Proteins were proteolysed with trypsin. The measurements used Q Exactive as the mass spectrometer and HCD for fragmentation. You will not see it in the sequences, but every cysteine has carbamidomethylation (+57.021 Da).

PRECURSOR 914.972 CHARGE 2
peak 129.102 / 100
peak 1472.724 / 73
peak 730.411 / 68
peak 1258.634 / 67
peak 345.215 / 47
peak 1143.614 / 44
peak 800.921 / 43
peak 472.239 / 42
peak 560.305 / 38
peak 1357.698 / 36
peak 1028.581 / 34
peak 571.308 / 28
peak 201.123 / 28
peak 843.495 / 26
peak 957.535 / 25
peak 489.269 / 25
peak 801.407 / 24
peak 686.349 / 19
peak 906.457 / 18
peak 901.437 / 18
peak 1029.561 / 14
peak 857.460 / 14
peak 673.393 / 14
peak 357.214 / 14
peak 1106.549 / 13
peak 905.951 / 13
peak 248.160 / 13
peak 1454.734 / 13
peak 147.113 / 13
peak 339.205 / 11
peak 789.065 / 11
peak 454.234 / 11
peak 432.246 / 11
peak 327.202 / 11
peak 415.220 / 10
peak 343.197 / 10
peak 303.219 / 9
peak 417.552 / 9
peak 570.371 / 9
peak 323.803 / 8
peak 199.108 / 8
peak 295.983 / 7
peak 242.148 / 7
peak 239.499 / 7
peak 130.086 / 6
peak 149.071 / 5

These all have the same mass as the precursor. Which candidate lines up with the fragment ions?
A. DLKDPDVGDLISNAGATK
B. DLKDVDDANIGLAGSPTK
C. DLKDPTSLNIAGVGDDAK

DLKDVDDANIGLAGSPTK, listed as B. Tally of matched b and y ions: 8 for A, 21 for B and 7 for C.

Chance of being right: 99%
Peak identities: 129.102: y(1)-18; 130.086: y(1)-17; 147.113: y(1); 199.108: internal PT; 201.123: a(2); 242.148: internal GLA; 248.160: y(2); 327.202: y(3)-18; 339.205: b(3)-18; 343.197: internal KDV; 345.215: y(3); 357.214: b(3); 415.220: y(4)-17; 432.246: y(4); 454.234: b(4)-18; 472.239: b(4); 489.269: y(5); 560.305: y(6); 571.308: b(5); 673.393: y(7); 686.349: b(6); 730.411: y(8); 800.921: y(16)(2+); 843.495: y(9); 857.460: y(17)(2+); 905.951: p-18(2+); 906.457: p-17(2+); 957.535: y(10); 1028.581: y(11); 1143.614: y(12); 1258.634: y(13); 1357.698: y(14); 1454.734: y(15)-18; 1472.724: y(15)